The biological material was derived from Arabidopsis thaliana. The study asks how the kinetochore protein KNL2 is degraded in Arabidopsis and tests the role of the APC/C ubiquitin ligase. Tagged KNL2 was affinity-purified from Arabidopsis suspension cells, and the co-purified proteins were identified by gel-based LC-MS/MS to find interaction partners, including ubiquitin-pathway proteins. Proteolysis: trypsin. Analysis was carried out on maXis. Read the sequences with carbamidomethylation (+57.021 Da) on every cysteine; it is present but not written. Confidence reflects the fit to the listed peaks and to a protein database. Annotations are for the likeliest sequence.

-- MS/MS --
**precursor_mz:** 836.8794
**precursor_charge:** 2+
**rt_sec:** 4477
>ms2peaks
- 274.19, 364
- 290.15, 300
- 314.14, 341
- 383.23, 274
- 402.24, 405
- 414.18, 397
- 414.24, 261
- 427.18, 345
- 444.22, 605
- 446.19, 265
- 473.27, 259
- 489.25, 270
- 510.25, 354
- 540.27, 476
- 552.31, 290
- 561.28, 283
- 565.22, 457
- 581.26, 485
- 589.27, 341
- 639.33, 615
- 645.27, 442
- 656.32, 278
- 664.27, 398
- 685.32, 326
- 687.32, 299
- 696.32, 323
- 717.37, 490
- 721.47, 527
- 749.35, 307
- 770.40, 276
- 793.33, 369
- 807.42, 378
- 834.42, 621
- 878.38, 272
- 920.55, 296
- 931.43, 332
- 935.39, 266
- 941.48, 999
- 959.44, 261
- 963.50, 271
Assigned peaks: y5 at 510.25 | b6 at 664.27 | y7 at 696.32 | y8-H2O at 749.35 | b7 at 793.33 | b9-H2O at 959.44
Match: ACDAFVELADASGYAL
Chance of being right: 0.80
Neutral mass: 1671.744 Da